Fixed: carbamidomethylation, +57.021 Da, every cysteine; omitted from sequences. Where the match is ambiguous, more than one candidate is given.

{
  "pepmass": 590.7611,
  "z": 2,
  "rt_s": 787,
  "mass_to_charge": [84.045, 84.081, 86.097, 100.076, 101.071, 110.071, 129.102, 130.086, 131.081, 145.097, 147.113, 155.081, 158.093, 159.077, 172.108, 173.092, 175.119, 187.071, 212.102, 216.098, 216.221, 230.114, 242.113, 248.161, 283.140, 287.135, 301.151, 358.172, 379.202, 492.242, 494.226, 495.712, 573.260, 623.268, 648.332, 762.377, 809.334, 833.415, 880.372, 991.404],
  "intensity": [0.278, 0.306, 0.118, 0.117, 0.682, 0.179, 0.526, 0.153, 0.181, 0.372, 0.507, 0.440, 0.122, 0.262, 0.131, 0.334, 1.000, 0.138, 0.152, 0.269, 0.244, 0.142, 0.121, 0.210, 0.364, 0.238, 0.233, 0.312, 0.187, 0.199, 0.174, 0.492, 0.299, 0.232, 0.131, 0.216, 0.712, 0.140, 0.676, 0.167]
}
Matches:
* ATQAGEEDMTK (0.99)
Formula: C46H77N13O21S
Calculated monoisotopic mass: 1179.5078 Da
Mass error: -0.1 ppm
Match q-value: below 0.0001
Neutral mass: 1179.508 Da
Residues the ladder does not order: A1-T2, G5-E6
Peak labels: {"84.045": "immonium E-18", "84.081": "immonium K-17", "101.071": "immonium Q", "129.102": "y(1)-18", "130.086": "y(1)-17", "145.097": "a(2)", "147.113": "y(1)", "155.081": "b(2)-18", "173.092": "b(2)", "187.071": "internal GE", "212.102": "internal TQ-18", "230.114": "internal TQ", "248.161": "y(2)", "283.140": "b(3)-18", "301.151": "b(3)", "358.172": "internal TQAG", "379.202": "y(3)", "494.226": "y(4)", "495.712": "y(9)-18^2", "623.268": "y(5)", "809.334": "y(7)", "880.372": "y(8)", "991.404": "y(9)-17"}
Likely also present: SATSANGVTTDR (2+), giving b(2) 159.077, y(1) 175.119, y(4) 492.242, y(6) 648.332, y(7) 762.377, y(8) 833.415

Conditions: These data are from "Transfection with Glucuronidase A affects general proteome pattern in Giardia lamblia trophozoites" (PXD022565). Organism of origin: Giardia duodenalis assemblage B. Conditions of this sample: strain: WBC6; material: trophozoites; genotype: wild type (untransfected); medium: modified TYI-S-33. The enzyme used for digestion was trypsin. MS instrument: Q Exactive HF | fragmentation: HCD.